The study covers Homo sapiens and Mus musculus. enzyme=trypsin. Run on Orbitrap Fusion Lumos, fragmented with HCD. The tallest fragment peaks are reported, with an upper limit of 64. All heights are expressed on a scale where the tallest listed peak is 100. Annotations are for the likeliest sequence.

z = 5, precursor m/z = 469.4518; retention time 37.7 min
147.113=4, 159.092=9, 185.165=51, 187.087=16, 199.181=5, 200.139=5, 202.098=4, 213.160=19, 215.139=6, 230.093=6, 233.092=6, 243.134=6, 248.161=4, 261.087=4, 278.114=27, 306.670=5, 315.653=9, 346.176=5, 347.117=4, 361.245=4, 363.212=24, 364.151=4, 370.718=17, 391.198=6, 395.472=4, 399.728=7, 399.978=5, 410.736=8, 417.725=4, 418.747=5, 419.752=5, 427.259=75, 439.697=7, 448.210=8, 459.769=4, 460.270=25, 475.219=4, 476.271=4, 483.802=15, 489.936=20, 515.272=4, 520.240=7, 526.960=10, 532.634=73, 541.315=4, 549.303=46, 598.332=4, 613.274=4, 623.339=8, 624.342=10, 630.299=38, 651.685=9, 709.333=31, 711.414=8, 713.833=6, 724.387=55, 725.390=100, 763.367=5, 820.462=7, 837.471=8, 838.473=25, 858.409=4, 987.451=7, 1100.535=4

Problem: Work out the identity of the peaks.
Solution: 147.11 is y1 +K, 370.72 is y6 2+, 427.26 is y7 2+ +L, 483.80 is y8 2+ +I, 541.32 is y9 2+ +D, 598.33 is y10 2+ +N, 532.63 is y13 3+ +PRF, 651.69 is y16 3+ +ELD, 278.11 is b2 +YN, 391.20 is b3 +I, 520.24 is b4 +E, 418.75 is y7-NH3 2+, 261.09 is b2-NH3, 515.27 is internal PRFN, 630.30 is internal PRFND

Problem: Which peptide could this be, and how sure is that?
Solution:
- YNIELDPRFNDILGRHSRK (confidence 0.99)
Another precursor seems to contribute: VLTFDLTK (2+), giving 213.16 is b2, 248.16 is y2, 361.25 is y3, 476.27 is y4, 623.34 is y5, 724.39 is y6, 837.47 is y7